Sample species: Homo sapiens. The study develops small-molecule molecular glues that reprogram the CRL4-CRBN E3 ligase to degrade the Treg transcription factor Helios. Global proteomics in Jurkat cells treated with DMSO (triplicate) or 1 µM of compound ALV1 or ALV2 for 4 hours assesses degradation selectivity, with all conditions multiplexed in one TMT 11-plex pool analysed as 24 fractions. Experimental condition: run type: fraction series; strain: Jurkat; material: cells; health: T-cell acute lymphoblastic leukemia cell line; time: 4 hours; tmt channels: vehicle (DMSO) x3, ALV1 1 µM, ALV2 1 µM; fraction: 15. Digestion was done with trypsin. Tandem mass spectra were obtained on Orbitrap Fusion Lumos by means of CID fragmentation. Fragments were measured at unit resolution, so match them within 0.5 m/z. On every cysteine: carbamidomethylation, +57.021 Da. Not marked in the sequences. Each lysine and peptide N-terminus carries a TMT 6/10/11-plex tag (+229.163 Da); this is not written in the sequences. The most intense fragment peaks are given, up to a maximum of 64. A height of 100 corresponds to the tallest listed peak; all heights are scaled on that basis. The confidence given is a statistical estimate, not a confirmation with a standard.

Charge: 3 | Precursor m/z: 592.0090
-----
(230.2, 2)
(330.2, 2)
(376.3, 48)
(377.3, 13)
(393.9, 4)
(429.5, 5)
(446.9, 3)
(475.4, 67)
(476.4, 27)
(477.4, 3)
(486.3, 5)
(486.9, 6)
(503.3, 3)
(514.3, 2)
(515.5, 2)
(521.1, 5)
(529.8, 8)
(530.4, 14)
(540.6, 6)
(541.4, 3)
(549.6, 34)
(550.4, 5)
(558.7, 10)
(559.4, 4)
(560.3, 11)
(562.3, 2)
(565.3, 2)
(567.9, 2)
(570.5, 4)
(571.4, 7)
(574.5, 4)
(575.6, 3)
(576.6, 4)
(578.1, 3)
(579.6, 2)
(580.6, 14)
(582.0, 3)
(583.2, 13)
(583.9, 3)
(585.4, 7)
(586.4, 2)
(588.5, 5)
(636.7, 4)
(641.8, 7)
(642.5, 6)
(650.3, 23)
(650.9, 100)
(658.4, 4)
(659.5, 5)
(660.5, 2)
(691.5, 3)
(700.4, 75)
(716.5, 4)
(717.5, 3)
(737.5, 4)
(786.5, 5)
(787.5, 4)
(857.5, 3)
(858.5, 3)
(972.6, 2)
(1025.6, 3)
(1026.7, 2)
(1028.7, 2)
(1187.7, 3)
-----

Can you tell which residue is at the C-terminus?
Lysine, K.

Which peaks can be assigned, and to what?
y1+ = 376.3, y2+ = 475.4, y3+ = 588.5, y4+ = 659.5, y5+ = 716.5, b3+ = 559.4, b4+ = 658.4, b5+ = 786.5, b6+ = 857.5, b6++ = 429.5, b8++ = 529.8, b11++ = 650.3, b12++ = 700.4, y3-H2O+ = 570.5, y3-NH3+ = 571.4, b3-H2O+ = 541.4, b9-H2O++ = 549.6, b9++ or y9++ = 558.7, y1+ isotope = 377.3, y2+ isotope = 476.4, y4+ isotope = 660.5

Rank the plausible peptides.
* EAEVQANSGAIVK [very high]

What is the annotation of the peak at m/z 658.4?
The identity of the m/z 658.4 peak is b4+: the first 4 residues (EAEV), charge 1+.

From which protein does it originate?
Spectrin alpha chain, non-erythrocytic 1 (SPTAN1, Q13813), residues 89 to 101.